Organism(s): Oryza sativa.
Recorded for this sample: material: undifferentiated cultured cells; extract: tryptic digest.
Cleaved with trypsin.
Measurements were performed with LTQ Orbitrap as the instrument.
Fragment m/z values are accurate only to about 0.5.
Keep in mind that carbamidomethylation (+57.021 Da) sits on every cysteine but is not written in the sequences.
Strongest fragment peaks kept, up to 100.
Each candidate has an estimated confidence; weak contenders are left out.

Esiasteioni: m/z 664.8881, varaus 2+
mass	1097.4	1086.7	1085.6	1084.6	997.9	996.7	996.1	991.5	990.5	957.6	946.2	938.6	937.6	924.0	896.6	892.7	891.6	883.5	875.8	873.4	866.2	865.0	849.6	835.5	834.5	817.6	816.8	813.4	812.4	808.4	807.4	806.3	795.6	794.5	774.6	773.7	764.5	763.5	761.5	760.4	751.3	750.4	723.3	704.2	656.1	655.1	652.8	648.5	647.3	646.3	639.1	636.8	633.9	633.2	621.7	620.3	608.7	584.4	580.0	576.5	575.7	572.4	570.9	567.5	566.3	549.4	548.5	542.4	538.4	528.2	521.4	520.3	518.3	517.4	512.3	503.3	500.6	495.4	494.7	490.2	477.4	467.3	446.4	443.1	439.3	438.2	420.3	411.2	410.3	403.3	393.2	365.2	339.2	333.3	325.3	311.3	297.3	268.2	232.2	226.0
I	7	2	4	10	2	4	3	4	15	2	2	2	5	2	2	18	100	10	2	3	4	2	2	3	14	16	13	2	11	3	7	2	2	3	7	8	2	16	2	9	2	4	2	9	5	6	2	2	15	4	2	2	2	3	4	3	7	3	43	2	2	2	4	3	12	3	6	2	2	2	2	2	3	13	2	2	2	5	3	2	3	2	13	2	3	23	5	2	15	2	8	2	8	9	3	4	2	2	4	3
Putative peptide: LGPAVGAVFALTGR
P(correct): 99%
Alternative assignments: n/a
PTMs: none | Molecular formula: C61H101N17O16 | Calculated mass: 1327.7612 Da | Intensity explained: 63% | Bond coverage: 9 of 13 | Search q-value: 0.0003 | Residues whose order the peaks leave open: L1-G2, P3-A4, V8-F9, G13-R14
Fragment matches: 232.2 = y2, 311.3 = a4, 333.3 = y3, 339.2 = b4, 410.3 = a5, 420.3 = b5-H2O, 438.2 = b5, 439.3 = b5 isotope, 446.4 = y4 or y9++, 467.3 = a6, 477.4 = b6-H2O, 495.4 = b6, 517.4 = y5, 518.3 = y5 isotope, 566.3 = b7, 567.5 = b7 isotope, 580.0 = y12++, 647.3 = b8-H2O or y6-NH3, 763.5 = y7, 764.5 = y7 isotope, 794.5 = b9-H2O, 812.4 = b9, 813.4 = b9 isotope, 817.6 = y8-NH3, 834.5 = y8, 835.5 = y8 isotope, 883.5 = b10, 891.6 = y9, 892.7 = y9 isotope, 990.5 = y10, 991.5 = y10 isotope, 996.7 = b11, 997.9 = b11 isotope